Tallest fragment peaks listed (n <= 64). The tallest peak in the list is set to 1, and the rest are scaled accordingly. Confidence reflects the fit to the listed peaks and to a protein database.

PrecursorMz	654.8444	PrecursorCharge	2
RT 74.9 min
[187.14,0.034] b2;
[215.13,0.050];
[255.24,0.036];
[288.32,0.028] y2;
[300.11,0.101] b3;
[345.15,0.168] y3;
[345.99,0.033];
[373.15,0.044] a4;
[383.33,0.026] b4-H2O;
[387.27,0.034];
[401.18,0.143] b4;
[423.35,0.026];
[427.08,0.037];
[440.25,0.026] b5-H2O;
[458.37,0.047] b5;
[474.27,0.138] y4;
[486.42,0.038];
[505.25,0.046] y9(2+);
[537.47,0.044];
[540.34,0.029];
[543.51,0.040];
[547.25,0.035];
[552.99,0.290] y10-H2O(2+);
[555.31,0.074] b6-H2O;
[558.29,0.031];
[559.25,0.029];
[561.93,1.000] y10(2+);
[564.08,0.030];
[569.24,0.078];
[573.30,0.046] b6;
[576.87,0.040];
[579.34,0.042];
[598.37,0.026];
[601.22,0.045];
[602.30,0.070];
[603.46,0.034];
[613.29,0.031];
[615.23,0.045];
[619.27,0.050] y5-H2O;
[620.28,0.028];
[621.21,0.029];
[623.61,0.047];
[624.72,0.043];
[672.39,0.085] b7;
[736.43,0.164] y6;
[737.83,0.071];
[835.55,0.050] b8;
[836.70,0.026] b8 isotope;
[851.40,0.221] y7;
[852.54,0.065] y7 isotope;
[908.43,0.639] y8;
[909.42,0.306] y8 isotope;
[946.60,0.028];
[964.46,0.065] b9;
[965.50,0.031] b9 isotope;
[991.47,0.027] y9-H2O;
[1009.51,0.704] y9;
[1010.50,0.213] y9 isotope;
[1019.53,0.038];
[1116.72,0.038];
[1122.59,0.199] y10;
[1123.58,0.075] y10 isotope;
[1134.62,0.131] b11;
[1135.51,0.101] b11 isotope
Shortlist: {"SVITGDVYEGIR": "99%"}
Modifications: none
Calculated monoisotopic mass: 1307.6721 Da
Explained intensity: 81%
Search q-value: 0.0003

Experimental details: The study's record names Triticum aestivum and [Pennisetum] glaucum subsp. monodii. The sample: extract: total protein, SDS-PAGE pre-fractionated, in-gel tryptic digest. Protease for the digest: trypsin. MS2 spectra: CID, acquired on LTQ Orbitrap Elite. MS2 resolution: low (0.5 m/z tolerance).